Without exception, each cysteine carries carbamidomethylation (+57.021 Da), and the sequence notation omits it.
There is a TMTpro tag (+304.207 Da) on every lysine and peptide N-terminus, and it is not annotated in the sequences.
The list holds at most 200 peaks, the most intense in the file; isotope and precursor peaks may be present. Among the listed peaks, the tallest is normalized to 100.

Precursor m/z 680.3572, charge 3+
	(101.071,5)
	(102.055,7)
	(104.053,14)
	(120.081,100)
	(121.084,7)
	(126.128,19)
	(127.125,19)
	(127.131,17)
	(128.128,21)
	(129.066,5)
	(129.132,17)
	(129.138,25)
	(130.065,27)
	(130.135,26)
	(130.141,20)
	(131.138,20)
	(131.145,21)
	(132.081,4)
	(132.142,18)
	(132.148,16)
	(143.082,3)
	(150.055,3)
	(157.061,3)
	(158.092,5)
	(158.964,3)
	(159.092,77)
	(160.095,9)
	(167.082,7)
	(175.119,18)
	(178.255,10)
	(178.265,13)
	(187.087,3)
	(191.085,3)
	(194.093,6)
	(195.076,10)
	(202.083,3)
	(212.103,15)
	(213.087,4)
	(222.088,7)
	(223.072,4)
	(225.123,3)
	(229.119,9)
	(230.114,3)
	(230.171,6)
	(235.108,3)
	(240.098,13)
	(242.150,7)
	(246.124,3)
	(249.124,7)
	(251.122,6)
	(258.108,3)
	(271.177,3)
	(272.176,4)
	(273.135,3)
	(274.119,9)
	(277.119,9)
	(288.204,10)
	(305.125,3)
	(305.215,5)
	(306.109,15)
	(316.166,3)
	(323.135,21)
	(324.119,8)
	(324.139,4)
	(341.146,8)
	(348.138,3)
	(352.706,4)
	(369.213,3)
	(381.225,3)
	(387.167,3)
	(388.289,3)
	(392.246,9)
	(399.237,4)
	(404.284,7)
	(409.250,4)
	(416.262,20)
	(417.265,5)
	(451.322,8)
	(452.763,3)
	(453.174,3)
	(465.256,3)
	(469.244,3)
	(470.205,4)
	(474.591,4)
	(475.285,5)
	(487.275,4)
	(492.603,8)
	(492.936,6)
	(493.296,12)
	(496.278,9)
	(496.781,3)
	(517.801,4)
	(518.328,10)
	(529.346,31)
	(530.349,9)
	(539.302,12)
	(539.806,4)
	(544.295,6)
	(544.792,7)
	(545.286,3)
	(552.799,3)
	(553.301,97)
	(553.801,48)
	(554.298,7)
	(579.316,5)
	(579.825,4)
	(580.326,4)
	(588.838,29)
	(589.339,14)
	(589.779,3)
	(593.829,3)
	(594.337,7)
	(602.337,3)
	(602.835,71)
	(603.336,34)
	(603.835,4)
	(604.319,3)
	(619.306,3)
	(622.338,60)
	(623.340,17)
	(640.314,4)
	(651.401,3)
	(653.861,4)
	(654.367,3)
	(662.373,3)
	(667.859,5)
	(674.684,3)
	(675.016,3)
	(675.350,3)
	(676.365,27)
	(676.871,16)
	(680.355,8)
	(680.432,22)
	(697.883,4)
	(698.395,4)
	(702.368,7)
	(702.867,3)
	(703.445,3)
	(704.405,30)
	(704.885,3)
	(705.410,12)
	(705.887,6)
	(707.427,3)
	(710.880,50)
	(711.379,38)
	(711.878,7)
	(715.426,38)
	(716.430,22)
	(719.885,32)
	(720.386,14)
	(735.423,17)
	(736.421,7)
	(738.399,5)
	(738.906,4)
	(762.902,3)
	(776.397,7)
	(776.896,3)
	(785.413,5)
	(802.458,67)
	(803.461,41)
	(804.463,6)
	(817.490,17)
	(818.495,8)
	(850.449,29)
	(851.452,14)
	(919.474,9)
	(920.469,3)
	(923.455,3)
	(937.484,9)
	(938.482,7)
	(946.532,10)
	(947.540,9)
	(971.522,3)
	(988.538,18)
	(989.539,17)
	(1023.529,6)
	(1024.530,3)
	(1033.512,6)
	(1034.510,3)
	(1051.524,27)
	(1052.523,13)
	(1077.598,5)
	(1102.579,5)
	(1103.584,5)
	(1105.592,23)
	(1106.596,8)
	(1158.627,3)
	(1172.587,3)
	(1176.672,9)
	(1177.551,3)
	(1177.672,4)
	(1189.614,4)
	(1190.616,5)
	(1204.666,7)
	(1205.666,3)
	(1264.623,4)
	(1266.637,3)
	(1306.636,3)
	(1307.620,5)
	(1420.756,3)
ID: STELDSNWSWLQLR
P(correct): 99%
Modified residues: only the fixed ones | Explained intensity: 43% | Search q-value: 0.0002 | Species: Mus musculus | Measured neutral mass: 2038.050 Da
Explained peaks: 159.092 [imm(W)], 802.458 [y6], 622.338 [b3], 803.461 [y6 isotope], 715.426 [y5], 529.346 [y4], 850.449 [b5], 1051.524 [b7], 130.135 [reporter], 129.138 [reporter], 716.430 [y5 isotope], 131.145 [reporter], 128.128 [reporter], 416.262 [y3], 131.138 [reporter], 130.141 [reporter], 127.125 [reporter], 126.128 [reporter], 132.142 [reporter], 988.538 [y7], 175.119 [y1], 127.131 [reporter], 989.539 [y7 isotope], 129.132 [reporter], 735.423 [b4], 623.340 [b3 isotope], 132.148 [reporter], 851.452 [b5 isotope], 1052.523 [b7 isotope], 493.296 [b2], 288.204 [y2], 530.349 [y4 isotope], 937.484 [b6], 919.474 [b6-H2O], 392.246 [b1], 160.095 [imm(W) isotope], 680.355 [p+++], 736.421 [b4 isotope], 594.337 [a3], 938.482 [b6 isotope], 102.055 [imm(E)], 1033.512 [b7-H2O], 1023.529 [a7], 804.463 [y6 2nd isotope], 417.265 [y3 isotope], 1307.620 [b9-NH3], 101.071 [imm(Q)], 305.215 [whole tag], 475.285 [b2-H2O], 1102.579 [y8], 158.092 [y1-NH3], 1190.616 [y9 isotope], 1103.584 [y8 isotope], 399.237 [y3-NH3], 698.395 [y5-NH3], 1189.614 [y9], 675.016 [p-NH3+++ isotope], 1306.636 [b9-H2O], 1034.510 [b7-H2O isotope], 1024.530 [a7 isotope], 675.350 [p-NH3+++ 2nd isotope], 271.177 [y2-NH3], 674.684 [p-NH3+++], 1172.587 [y9-NH3], 707.427 [a4]

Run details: The origin of the sample is Mus musculus. The proteins were cleaved with trypsin. Fragmentation: HCD; instrument: Orbitrap Fusion Lumos.